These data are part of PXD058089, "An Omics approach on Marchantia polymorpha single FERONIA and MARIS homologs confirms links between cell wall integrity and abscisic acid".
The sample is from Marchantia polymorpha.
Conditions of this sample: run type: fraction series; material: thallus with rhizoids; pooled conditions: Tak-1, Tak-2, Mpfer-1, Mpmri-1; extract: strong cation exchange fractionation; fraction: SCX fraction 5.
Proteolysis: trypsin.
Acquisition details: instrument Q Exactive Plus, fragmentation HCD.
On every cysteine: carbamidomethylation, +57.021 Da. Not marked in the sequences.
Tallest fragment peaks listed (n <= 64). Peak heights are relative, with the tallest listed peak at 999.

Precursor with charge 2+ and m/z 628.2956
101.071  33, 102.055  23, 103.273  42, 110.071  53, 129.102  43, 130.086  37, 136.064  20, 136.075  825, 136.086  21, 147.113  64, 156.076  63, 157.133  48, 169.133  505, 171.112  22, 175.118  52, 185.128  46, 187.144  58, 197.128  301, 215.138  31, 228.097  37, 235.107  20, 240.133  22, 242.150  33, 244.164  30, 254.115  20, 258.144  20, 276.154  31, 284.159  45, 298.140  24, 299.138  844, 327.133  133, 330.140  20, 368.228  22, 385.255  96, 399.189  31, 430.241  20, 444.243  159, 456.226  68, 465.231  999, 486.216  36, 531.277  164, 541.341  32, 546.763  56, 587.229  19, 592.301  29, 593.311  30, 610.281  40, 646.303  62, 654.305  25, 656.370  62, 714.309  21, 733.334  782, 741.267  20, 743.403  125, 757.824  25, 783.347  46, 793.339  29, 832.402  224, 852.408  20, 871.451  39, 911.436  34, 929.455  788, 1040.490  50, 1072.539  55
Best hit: YYPVSDSPAEK (confidence 0.99)
Chemical formula: C57H82N12O20; Theoretical neutral mass: 1254.5768 Da; Precursor error: -0.1 ppm; Bonds covered: 9 of 10; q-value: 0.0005; Taxon: Marchantia polymorpha; Measured neutral mass: 1254.577 Da
Assigned peaks:
101.071  33 [?], 102.055  23 [Imm-E], 103.273  42 [?], 110.071  53 [?], 129.102  43 [y_1-H2O], 130.086  37 [y_1-NH3], 136.064  20 [?], 136.075  825 [Imm-Y], 136.086  21 [?], 147.113  64 [y_1], 156.076  63 [?], 157.133  48 [?], 169.133  505 [internal-PV-CO], 171.112  22 [?], 175.118  52 [?], 185.128  46 [?], 187.144  58 [?], 197.128  301 [internal-PV], 215.138  31 [?], 228.097  37 [?], 235.107  20 [?], 240.133  22 [?], 242.150  33 [?], 244.164  30 [?], 254.115  20 [?], 258.144  20 [y_2-H2O], 276.154  31 [y_2], 284.159  45 [internal-PVS], 298.140  24 [internal-PAE], 299.138  844 [a_2], 327.133  133 [b_2], 330.140  20 [?], 368.228  22 [?], 385.255  96 [?], 399.189  31 [internal-PVSD], 430.241  20 [?], 444.243  159 [y_4], 456.226  68 [y_9-H2O(2+)], 465.231  999 [y_9(2+)], 486.216  36 [internal-PVSDS], 531.277  164 [y_5], 541.341  32 [?], 546.763  56 [y_10(2+)], 587.229  19 [?], 592.301  29 [?], 593.311  30 [?], 610.281  40 [b_5], 646.303  62 [y_6], 654.305  25 [?], 656.370  62 [?], 714.309  21 [?], 733.334  782 [y_7], 741.267  20 [?], 743.403  125 [?], 757.824  25 [?], 783.347  46 [?], 793.339  29 [?], 832.402  224 [y_8], 852.408  20 [?], 871.451  39 [?], 911.436  34 [y_9-H2O], 929.455  788 [y_9], 1040.490  50 [?], 1072.539  55 [?]